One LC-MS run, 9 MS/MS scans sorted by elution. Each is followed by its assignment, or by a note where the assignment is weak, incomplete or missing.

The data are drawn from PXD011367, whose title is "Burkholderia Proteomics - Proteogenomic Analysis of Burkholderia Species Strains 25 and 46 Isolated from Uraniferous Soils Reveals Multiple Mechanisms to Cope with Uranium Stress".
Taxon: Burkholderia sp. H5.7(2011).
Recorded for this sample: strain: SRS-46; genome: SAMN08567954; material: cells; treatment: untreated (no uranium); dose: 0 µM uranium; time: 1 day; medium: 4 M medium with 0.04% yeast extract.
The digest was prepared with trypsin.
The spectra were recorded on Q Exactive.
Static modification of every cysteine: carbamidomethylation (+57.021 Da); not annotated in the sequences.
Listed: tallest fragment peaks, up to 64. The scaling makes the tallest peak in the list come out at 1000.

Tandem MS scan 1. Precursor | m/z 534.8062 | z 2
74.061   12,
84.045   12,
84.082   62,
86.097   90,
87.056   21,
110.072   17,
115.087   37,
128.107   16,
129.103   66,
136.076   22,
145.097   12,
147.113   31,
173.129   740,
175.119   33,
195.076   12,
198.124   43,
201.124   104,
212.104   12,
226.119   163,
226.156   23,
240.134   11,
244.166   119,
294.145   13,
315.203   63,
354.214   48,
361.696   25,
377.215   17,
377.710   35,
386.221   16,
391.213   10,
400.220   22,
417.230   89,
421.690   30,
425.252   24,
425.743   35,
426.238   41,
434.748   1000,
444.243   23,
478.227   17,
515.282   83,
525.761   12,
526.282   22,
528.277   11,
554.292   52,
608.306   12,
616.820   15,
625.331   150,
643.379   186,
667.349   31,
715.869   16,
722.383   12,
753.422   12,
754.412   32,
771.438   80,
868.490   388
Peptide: SIPQKAEAPK (prob. 99%)
Modifications: none; Elemental formula: C47H81N13O15; Calculated monoisotopic mass: 1067.5975 Da; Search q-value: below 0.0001; Order taken from the database: S1-I2
Assigned peaks: immonium E-H2O = 84.045, immonium K-NH3 = 84.082, immonium L/I = 86.097, y1-H2O = 129.103, y1 = 147.113, a2 = 173.129, PQ-CO internal = 198.124, b2 = 201.124, PQ internal = 226.119, y2-H2O = 226.156, y2 = 244.166, y3 = 315.203, PQK internal = 354.214, y7-H2O 2+ = 377.215, b7 2+ = 377.710, y7 2+ = 386.221, KAEA internal = 400.220, PQKA internal = 425.252, y8-H2O 2+ = 425.743, b4 = 426.238, y8 2+ = 434.748, y4 = 444.243, y5 = 515.282, PQKAE internal = 554.292, PQKAEA internal = 625.331, y6 = 643.379, y7-H2O = 753.422, b7 = 754.412, y7 = 771.438, y8 = 868.490

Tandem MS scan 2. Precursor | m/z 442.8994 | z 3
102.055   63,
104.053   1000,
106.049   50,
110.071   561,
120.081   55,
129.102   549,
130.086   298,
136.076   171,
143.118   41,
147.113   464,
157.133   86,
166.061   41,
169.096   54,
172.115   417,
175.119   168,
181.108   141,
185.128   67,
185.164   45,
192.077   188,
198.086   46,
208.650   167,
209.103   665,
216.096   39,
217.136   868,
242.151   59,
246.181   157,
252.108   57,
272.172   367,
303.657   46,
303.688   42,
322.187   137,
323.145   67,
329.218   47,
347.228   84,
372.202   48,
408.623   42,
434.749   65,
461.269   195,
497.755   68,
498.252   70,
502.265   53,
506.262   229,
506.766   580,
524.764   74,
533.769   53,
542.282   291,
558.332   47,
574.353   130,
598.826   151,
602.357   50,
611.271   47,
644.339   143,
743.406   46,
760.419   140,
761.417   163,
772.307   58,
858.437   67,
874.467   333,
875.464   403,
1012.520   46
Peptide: MIAHNGEINTVK (prob. 99%)
Modifications: none; Elemental formula: C56H95N17O18S; Calculated monoisotopic mass: 1325.6762 Da; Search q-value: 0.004; Order taken from the database: M1-A3, G6-E7
Assigned peaks: immonium E = 102.055, immonium M = 104.053, immonium H = 110.071, y1-H2O = 129.102, y1-NH3 = 130.086, y1 = 147.113, IA-CO internal = 157.133, AH-CO internal = 181.108, IA internal = 185.128, NT-H2O internal = 198.086, AH internal = 209.103, NT internal = 216.096, a2 = 217.136, y2 = 246.181, HN internal = 252.108, IAH internal = 322.187, AHN internal = 323.145, y3-H2O = 329.218, y3 = 347.228, y7-NH3 2+ = 372.202, y4 = 461.269, y9-NH3 2+ = 497.755, y9-NH3 2+ isotope = 498.252, y9 2+ = 506.262, y5 = 574.353, y7 = 760.419, y8 = 874.467

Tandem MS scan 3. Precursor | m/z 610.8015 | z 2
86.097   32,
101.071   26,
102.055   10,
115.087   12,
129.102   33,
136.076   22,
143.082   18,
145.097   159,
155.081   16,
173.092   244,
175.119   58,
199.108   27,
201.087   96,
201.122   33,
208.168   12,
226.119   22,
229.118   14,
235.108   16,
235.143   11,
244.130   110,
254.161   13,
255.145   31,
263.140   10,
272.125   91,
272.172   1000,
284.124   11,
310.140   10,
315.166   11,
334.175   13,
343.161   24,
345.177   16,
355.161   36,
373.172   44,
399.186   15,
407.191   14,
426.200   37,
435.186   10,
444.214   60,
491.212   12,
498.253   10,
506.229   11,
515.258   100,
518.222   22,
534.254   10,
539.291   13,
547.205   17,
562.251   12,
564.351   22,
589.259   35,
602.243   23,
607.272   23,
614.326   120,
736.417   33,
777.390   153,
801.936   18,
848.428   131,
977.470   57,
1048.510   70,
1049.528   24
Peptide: TAAEAYVAGDPR (prob. 99%)
Modifications: none; Elemental formula: C52H81N15O19; Calculated monoisotopic mass: 1219.5833 Da; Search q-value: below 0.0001; Order taken from the database: T1-A2, A8-D10
Assigned peaks: immonium E = 102.055, AA-CO internal = 115.087, immonium Y = 136.076, AA internal = 143.082, a2 = 145.097, b2-H2O = 155.081, b2 = 173.092, y1 = 175.119, AE internal = 201.087, b3-H2O = 226.119, AY internal = 235.108, YV-CO internal = 235.143, b3 = 244.130, y2-H2O = 254.161, y2-NH3 = 255.145, YV internal = 263.140, AAE internal = 272.125, y2 = 272.172, AYV internal = 334.175, AAEA internal = 343.161, a4 = 345.177, b4-H2O = 355.161, b4 = 373.172, b5-H2O = 426.200, AEAY internal = 435.186, b5 = 444.214, y5 = 515.258, b6-H2O = 589.259, b6 = 607.272, y6 = 614.326, y8 = 848.428, y9 = 977.470, y10 = 1048.510

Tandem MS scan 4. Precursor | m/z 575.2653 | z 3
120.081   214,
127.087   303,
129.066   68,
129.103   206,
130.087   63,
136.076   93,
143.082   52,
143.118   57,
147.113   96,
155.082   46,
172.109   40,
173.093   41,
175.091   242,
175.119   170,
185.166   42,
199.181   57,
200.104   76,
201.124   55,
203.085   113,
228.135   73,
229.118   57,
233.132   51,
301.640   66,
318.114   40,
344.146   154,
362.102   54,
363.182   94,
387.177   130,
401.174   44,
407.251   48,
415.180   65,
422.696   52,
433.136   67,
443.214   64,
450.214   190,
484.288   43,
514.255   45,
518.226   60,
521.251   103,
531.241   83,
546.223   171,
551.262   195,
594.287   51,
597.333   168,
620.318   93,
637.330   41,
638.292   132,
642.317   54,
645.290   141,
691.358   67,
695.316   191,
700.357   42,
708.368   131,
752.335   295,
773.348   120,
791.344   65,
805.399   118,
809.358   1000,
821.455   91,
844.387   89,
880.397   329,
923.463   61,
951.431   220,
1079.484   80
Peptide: AMDDLVQAAGGGSTSGMR (prob. 99%)
Modifications: none; Elemental formula: C67H114N22O27S2; Calculated monoisotopic mass: 1722.7665 Da; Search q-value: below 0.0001; Order taken from the database: A1-M2, G16-M17
Assigned peaks: AG internal = 129.066, AA internal = 143.082, QA-CO internal = 172.109, a2 = 175.091, y1 = 175.119, QA internal = 200.104, DL-CO internal = 201.124, b2 = 203.085, VQ internal = 228.135, DL internal = 229.118, b3 = 318.114, DDL internal = 344.146, MDD internal = 362.102, y3 = 363.182, b4 = 433.136, DDLV internal = 443.214, y4 = 450.214, a5 = 518.226, y12-H2O 2+ = 531.241, b5 = 546.223, y5 = 551.262, y6 = 638.292, b6 = 645.290, y7 = 695.316, y8 = 752.335, b7 = 773.348, y9-H2O = 791.344, y9 = 809.358, b8 = 844.387, y10 = 880.397, y11 = 951.431, y12 = 1079.484
Likely co-fragmented peptide: VVHTEAALVNAVNMTR, 3+, precursor 575.64. Ions: y4 = 521.251, y5 = 620.318, b6 = 637.330, y6 = 691.358, b7 = 708.368, y7 = 805.399, b8 = 821.455

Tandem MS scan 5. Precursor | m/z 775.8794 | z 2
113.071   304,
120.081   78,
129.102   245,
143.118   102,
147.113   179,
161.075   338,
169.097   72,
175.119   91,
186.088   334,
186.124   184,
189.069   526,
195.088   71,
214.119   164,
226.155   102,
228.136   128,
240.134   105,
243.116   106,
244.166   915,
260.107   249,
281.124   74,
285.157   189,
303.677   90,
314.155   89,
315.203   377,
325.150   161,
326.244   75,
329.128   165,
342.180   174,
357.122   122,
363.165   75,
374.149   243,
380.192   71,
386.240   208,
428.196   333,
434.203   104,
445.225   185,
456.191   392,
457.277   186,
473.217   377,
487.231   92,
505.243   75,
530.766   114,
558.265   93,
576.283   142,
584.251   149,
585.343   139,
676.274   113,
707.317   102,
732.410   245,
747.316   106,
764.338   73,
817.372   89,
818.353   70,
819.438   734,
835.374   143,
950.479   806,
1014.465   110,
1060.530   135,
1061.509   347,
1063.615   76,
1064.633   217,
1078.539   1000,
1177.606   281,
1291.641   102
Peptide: GMANVQMSFQAAAPK (prob. 99%)
Modifications: none; Elemental formula: C66H107N19O20S2; Calculated monoisotopic mass: 1549.7381 Da; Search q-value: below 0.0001; Order taken from the database: G1-M2, F9-Q10
Assigned peaks: immonium F = 120.081, y1-H2O = 129.102, y1 = 147.113, a2 = 161.075, AP internal = 169.097, AN internal = 186.088, NV-CO internal = 186.124, b2 = 189.069, NV internal = 214.119, y2-H2O = 226.155, VQ internal = 228.136, AAP internal = 240.134, y2 = 244.166, b3 = 260.107, ANV internal = 285.157, y3 = 315.203, NVQ internal = 342.180, b4-NH3 = 357.122, SFQ internal = 363.165, b4 = 374.149, y4 = 386.240, SFQA internal = 434.203, a5 = 445.225, b5-NH3 = 456.191, y5 = 457.277, b5 = 473.217, y10-H2O 2+ = 530.766, b6-NH3 = 584.251, y7 = 732.410, y8 = 819.438, y9 = 950.479, y10-H2O = 1060.530, y10-NH3 = 1061.509, y10 = 1078.539, y11 = 1177.606, y12 = 1291.641

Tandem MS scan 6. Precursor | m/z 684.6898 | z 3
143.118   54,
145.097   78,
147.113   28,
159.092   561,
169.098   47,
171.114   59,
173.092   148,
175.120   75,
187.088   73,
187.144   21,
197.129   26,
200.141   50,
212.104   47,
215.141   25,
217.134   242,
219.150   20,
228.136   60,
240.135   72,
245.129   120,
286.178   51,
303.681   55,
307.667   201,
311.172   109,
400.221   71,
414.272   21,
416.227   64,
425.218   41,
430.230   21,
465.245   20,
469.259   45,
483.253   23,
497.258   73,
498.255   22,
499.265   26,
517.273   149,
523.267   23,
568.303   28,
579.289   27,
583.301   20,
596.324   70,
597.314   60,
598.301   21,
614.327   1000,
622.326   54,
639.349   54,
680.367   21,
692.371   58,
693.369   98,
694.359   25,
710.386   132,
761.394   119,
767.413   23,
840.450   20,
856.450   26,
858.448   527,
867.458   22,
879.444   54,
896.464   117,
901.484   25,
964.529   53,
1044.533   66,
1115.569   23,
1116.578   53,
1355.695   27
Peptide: LAREGSFPVPHYWEHVK (prob. 55%) or none of these (prob. 45%)
Assigned peaks: y1 = 147.113, immonium W = 159.092, PV internal = 197.129, FP-CO internal = 217.134, FP internal = 245.129, b6 2+ = 307.667, b11 2+ = 596.324, b6 = 614.327, b7 = 761.394, b8 = 858.448

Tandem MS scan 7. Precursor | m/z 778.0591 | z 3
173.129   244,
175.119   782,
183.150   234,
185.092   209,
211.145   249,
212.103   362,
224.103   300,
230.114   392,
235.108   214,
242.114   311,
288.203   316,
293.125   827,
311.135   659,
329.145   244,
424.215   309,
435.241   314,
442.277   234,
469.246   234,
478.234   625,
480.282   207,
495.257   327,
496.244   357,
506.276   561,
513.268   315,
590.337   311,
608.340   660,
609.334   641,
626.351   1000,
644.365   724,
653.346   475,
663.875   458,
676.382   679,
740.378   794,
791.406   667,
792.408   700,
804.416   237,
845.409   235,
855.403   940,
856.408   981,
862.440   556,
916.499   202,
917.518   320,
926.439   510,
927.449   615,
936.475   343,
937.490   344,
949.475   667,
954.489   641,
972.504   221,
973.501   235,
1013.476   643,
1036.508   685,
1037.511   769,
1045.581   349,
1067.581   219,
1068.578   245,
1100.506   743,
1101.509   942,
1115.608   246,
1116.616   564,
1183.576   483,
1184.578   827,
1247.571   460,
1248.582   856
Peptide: QTVTTLPGSSIFSSADSFAM[Oxidation]IR (prob. 99%)
Modifications: oxidation on M20; Elemental formula: C101H162N26O35S; Calculated monoisotopic mass: 2331.1417 Da; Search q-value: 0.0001; Order taken from the database: Q1-T2, V3-L6, P7-S10
Assigned peaks: y1 = 175.119, b2-H2O = 212.103, PGS-H2O internal = 224.103, b2 = 230.114, PGS internal = 242.114, y2 = 288.203, PGSS internal = 329.145, y3 = 435.241, y4-CH4SO = 442.277, y4 = 506.276, b5-H2O = 513.268, b6-H2O = 626.351, b6 = 644.365, y5 = 653.346, y6-CH4SO = 676.382, y6 = 740.378, y7-CH4SO = 791.406, y7 = 855.403, y7 isotope = 856.408, y8-CH4SO = 862.440, y8 = 926.439, y9-CH4SO = 949.475, b10-H2O = 954.489, b10 = 972.504, b10 isotope = 973.501, y9 = 1013.476, y10-CH4SO = 1036.508, y10-CH4SO isotope = 1037.511, b11-H2O = 1067.581, b11-H2O isotope = 1068.578, y10 = 1100.506, y10 isotope = 1101.509, y11-CH4SO = 1183.576, y11 = 1247.571

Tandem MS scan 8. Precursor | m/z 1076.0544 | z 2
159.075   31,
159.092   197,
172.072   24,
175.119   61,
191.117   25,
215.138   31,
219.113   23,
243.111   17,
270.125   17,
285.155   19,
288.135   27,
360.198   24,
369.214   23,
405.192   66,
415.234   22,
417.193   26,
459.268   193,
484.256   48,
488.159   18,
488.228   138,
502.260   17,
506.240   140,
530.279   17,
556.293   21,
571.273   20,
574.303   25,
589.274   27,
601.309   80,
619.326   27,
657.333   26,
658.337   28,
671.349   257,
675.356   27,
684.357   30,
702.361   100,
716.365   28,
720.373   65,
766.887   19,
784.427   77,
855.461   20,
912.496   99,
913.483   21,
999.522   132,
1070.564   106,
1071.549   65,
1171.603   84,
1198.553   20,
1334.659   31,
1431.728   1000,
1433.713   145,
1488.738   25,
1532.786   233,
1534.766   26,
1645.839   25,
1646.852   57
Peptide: AFWTLTPYTTGGALPDVGAGR (prob. 99%)
Modifications: none; Elemental formula: C99H147N25O29; Calculated monoisotopic mass: 2150.0797 Da; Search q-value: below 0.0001; Order taken from the database: A1-F2, T10-G11, G18-G20
Assigned peaks: TG internal = 159.075, immonium W = 159.092, y1 = 175.119, a2 = 191.117, TL internal = 215.138, b2 = 219.113, WT-H2O internal = 270.125, VGAG internal = 285.155, WT internal = 288.135, y4 = 360.198, b3 = 405.192, y5 = 459.268, b4-H2O = 488.228, b4 = 506.240, y6-H2O = 556.293, y6 = 574.303, b5-H2O = 601.309, b5 = 619.326, y7 = 671.349, b6-H2O = 702.361, y15 2+ = 716.365, b6 = 720.373, y16 2+ = 766.887, y8 = 784.427, y9 = 855.461, y10 = 912.496, y12 = 1070.564, y13 = 1171.603, y14 = 1334.659, y15 = 1431.728, y16 = 1532.786, y17 = 1645.839

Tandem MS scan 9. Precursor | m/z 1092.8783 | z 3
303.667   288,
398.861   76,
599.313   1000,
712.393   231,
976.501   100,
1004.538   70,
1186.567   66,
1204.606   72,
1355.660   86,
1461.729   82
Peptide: LALEGDTGELGEVAIM[Oxidation]SLADALDTYIPTPER (prob. 60%) or none of these (prob. 40%)
Assigned peaks: b6 = 599.313, y6 = 712.393, y8 = 976.501, y10 = 1204.606, b14 = 1355.660, y13 = 1461.729